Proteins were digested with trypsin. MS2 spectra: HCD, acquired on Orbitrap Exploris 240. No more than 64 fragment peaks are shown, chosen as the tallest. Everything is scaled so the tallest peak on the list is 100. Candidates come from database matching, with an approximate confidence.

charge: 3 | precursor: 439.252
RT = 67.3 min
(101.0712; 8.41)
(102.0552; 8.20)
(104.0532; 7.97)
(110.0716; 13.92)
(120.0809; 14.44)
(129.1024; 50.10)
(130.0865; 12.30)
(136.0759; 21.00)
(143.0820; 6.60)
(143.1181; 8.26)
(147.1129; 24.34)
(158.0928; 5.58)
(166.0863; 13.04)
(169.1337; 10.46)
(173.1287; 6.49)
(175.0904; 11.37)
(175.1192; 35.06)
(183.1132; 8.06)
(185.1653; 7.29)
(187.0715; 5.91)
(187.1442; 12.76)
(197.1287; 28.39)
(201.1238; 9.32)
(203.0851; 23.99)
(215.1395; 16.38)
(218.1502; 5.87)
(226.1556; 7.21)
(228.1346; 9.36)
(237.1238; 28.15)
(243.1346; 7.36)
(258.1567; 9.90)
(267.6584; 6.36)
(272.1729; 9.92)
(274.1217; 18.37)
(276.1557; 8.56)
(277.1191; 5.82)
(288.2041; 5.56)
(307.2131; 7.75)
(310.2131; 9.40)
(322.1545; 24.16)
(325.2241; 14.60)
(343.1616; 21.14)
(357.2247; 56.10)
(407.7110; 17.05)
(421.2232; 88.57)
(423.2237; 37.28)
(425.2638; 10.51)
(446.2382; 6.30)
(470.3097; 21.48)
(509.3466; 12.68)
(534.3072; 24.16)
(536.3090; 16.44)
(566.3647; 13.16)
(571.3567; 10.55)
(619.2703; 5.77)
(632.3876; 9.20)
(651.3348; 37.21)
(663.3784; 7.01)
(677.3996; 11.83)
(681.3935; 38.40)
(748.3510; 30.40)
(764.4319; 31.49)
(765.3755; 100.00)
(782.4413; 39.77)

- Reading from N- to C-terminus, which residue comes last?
  The residue is arginine (R).

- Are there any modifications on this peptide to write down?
  Yes; oxidation on M11.

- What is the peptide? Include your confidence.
  KPVIAGDTLVM[+15.9949]R [99%]

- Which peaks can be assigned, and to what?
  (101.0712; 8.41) [?]
(102.0552; 8.20) [?]
(104.0532; 7.97) [immonium M]
(110.0716; 13.92) [?]
(120.0809; 14.44) [?]
(129.1024; 50.10) [?]
(130.0865; 12.30) [?]
(136.0759; 21.00) [?]
(143.0820; 6.60) [?]
(143.1181; 8.26) [?]
(147.1129; 24.34) [?]
(158.0928; 5.58) [y1-NH3]
(166.0863; 13.04) [?]
(169.1337; 10.46) [?]
(173.1287; 6.49) [?]
(175.0904; 11.37) [?]
(175.1192; 35.06) [y1]
(183.1132; 8.06) [?]
(185.1653; 7.29) [?]
(187.0715; 5.91) [?]
(187.1442; 12.76) [?]
(197.1287; 28.39) [?]
(201.1238; 9.32) [?]
(203.0851; 23.99) [?]
(215.1395; 16.38) [?]
(218.1502; 5.87) [?]
(226.1556; 7.21) [b2]
(228.1346; 9.36) [?]
(237.1238; 28.15) [?]
(243.1346; 7.36) [?]
(258.1567; 9.90) [y2-CH4SO]
(267.6584; 6.36) [y4++]
(272.1729; 9.92) [?]
(274.1217; 18.37) [?]
(276.1557; 8.56) [?]
(277.1191; 5.82) [?]
(288.2041; 5.56) [?]
(307.2131; 7.75) [b3-H2O]
(310.2131; 9.40) [int PVI]
(322.1545; 24.16) [y2]
(325.2241; 14.60) [b3]
(343.1616; 21.14) [?]
(357.2247; 56.10) [y3-CH4SO]
(407.7110; 17.05) [?]
(421.2232; 88.57) [y3]
(423.2237; 37.28) [?]
(425.2638; 10.51) [?]
(446.2382; 6.30) [?]
(470.3097; 21.48) [y4-CH4SO]
(509.3466; 12.68) [b5]
(534.3072; 24.16) [y4]
(536.3090; 16.44) [?]
(566.3647; 13.16) [b6]
(571.3567; 10.55) [y5-CH4SO]
(619.2703; 5.77) [?]
(632.3876; 9.20) [?]
(651.3348; 37.21) [?]
(663.3784; 7.01) [b7-H2O]
(677.3996; 11.83) [?]
(681.3935; 38.40) [b7]
(748.3510; 30.40) [?]
(764.4319; 31.49) [b8-H2O]
(765.3755; 100.00) [?]
(782.4413; 39.77) [b8]

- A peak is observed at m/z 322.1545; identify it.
  You are looking at y2 at m/z 322.1545, which corresponds to the last 2 residues (MR), charge 1+.